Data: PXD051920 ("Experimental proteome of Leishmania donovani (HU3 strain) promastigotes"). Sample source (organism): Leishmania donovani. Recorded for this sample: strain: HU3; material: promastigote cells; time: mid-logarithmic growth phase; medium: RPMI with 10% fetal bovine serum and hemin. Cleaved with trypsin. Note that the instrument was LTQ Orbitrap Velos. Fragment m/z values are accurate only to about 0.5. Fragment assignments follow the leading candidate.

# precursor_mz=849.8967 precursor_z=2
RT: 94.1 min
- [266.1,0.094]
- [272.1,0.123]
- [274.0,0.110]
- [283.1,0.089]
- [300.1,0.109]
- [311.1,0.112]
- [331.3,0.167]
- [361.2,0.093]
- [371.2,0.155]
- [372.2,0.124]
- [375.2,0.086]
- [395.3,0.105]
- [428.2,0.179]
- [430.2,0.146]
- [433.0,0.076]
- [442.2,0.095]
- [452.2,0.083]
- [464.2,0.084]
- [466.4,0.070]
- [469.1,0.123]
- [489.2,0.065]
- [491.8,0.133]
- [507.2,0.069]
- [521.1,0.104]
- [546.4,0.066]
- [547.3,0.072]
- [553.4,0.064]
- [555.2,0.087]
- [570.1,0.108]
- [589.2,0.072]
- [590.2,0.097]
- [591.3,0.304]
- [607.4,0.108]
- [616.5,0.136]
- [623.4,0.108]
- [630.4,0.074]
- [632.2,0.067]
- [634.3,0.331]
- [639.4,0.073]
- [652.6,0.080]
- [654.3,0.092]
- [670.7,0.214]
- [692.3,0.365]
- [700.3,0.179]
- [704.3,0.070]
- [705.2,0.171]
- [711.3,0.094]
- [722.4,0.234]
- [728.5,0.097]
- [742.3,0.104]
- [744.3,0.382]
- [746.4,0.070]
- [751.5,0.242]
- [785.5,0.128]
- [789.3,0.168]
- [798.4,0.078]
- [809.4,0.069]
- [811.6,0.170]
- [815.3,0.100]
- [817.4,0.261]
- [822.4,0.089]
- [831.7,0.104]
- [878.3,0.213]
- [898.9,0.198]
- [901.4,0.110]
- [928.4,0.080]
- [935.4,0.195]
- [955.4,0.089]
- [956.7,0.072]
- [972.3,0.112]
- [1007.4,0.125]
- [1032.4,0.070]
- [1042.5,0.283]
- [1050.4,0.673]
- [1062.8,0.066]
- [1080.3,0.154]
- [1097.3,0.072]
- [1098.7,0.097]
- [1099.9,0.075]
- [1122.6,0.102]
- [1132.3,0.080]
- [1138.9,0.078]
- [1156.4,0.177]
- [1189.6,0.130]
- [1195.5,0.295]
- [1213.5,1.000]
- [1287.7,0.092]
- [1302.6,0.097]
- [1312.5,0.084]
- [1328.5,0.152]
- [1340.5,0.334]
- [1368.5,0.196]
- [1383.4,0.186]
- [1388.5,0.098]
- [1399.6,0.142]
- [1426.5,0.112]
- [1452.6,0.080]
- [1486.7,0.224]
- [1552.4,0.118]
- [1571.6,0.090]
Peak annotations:
  371.2 y3 +SHK
  591.3 y5 +GY
  692.3 y6 +T
  935.4 y8 +NE
  1050.4 y9 +D
  1213.5 y10 +Y
  607.4 y10²⁺
  1399.6 y11 +W
  700.3 y11²⁺
  1486.7 y12 +S
  300.1 b3 +LVS
  878.3 b7
  1007.4 b8 +E
  1328.5 b11 +TGY
  266.1 y2-H2O
  1032.4 y9-H2O
  746.4 b6-H2O
  272.1 a3
Matches:
#1 LVSWYDNETGYSHK (99%)
Modified residues: none
Chemical formula: C77H107N19O25
Mass error: +6.1 ppm
Share of listed intensity explained: 30%
Bonds covered: 9 of 13